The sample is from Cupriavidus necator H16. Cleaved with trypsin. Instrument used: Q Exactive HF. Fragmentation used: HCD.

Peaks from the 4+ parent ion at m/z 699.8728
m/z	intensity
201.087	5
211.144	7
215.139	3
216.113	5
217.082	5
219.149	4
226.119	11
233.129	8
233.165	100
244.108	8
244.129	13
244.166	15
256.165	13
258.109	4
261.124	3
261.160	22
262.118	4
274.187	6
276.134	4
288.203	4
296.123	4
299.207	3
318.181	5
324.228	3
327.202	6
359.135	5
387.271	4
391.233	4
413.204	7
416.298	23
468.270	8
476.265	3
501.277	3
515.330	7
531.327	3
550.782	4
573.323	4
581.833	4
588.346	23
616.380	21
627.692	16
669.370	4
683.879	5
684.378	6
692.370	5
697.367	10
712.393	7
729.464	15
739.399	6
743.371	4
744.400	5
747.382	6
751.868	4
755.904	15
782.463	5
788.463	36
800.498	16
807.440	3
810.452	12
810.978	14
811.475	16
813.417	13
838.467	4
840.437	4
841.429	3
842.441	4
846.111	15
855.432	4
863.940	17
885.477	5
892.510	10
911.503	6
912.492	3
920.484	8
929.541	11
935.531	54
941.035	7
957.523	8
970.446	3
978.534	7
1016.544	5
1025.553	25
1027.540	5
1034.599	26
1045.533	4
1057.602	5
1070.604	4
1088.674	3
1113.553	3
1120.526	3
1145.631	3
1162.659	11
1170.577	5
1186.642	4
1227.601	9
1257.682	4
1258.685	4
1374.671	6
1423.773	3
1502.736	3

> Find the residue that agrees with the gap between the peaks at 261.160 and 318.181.
A gap of 57.021 fits glycine (G), residue mass 57.021.

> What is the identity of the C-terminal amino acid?
K, lysine.

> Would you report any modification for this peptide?
No, nothing to report.

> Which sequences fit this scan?
FIGWDKPILTDSGGFQVFSLGDLRK, probability 99%

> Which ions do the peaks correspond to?
211.14: int(PI) | 215.14: int(LT) | 216.11: int(GW-CO) | 217.08: int(TD) | 233.17: a2 | 244.11: int(GW) | 244.13: int(DK) | 261.16: b2 | 262.12: int(GGF) | 276.13: int(FQ) | 318.18: b3 | 324.23: int(PIL) | 359.14: int(GWD) | 416.30: y3 | 468.27: y8++ | 531.33: y4 | 573.32: y10-NH3++ | 581.83: y10++ | 588.35: y5 | 683.88: y12++ | 684.38: y12++ isotope | 712.39: y13++ | 747.38: b6 | 755.90: y14++ | 788.46: y7 | 813.42: y15++ | 846.11: y23+++ | 855.43: y16-NH3++ | 863.94: y16++ | 920.48: y17++ | 935.53: y8 | 957.52: b8 | 1016.54: y19-H2O++ | 1025.55: y19++ | 1034.60: y9 | 1070.60: b9 | 1145.63: y10-NH3 | 1162.66: y10 | 1423.77: y13

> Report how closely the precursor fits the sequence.
By calculation the m/z is 699.8734, which means an error of -0.9 ppm.

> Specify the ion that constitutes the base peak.
Identity of m/z 233.165: a2 - the first 2 residues (FI), charge 1+, minus CO.

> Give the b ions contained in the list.
b2, b3, b6, b8 and b9.